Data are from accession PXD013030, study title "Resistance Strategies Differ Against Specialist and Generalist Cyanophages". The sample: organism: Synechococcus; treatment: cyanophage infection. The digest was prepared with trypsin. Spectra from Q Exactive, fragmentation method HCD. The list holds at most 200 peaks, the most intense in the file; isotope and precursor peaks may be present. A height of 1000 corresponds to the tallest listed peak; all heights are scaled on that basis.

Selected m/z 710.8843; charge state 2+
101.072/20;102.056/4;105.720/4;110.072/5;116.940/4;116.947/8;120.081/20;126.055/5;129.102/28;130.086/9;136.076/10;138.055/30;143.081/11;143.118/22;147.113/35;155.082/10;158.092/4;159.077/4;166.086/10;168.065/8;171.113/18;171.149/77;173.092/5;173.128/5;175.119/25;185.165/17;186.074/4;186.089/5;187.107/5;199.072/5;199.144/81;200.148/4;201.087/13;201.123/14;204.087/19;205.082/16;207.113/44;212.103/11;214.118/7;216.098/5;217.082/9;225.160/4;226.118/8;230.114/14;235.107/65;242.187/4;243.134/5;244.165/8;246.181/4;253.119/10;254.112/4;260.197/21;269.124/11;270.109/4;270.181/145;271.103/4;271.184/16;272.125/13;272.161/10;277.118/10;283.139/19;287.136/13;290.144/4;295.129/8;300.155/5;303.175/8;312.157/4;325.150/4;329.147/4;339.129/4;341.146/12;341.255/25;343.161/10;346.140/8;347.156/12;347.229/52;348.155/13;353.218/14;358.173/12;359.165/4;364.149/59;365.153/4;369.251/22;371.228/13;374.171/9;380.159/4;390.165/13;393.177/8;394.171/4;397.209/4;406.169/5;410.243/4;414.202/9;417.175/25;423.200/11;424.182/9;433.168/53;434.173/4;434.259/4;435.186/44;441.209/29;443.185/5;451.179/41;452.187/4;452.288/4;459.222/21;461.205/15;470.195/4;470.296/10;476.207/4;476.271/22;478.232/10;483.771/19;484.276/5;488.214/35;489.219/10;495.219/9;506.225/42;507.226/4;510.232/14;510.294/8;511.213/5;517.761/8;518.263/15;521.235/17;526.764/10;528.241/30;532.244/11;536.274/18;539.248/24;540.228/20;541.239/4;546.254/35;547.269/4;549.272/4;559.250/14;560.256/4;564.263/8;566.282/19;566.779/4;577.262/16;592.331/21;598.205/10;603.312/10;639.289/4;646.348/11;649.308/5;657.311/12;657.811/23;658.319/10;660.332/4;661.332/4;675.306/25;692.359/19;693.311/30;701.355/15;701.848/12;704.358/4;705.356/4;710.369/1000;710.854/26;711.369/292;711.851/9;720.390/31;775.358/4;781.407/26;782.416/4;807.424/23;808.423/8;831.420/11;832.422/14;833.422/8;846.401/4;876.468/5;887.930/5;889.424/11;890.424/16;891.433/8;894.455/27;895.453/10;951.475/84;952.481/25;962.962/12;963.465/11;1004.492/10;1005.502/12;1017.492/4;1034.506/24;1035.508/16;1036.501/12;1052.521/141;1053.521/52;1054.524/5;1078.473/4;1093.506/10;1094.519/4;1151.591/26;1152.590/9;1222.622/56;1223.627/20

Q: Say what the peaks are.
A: 129.10 (y_1-H2O); 130.09 (y_1-NH3); 147.11 (y_1); 171.15 (a_2); 186.09 (GAG internal); 199.14 (b_2); 200.15 (b_2 iso1); 212.10 (AGT-H2O internal); 216.10 (SGA internal); 230.11 (AGT internal); 242.19 (a_3); 246.18 (y_2); 270.18 (b_3); 271.18 (b_3 iso1); 272.16 (AVT internal); 287.14 (GAGT internal); 341.26 (a_4); 347.16 (GTST internal); 347.23 (y_3); 369.25 (b_4); 371.23 (VAVT internal); 434.26 (y_4); 452.29 (b_5-H2O); 470.30 (b_5); 517.76 (y_12-H2O^2); 526.76 (y_12^2); 592.33 (y_6); 720.39 (y_8); 807.42 (y_9); 808.42 (y_9 iso1); 894.46 (y_10); 895.45 (y_10 iso1); 951.48 (y_11); 952.48 (y_11 iso1); 1034.51 (y_12-H2O); 1035.51 (y_12-H2O iso1); 1036.50 (y_12-H2O iso2); 1052.52 (y_12); 1053.52 (y_12 iso1); 1054.52 (y_12 iso2); 1151.59 (y_13); 1152.59 (y_13 iso1); 1222.62 (y_14); 1223.63 (y_14 iso1)

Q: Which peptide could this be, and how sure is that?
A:
* VVAVTGSSGAGTSTVK (prob. 0.99)

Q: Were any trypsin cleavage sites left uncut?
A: Zero missed sites.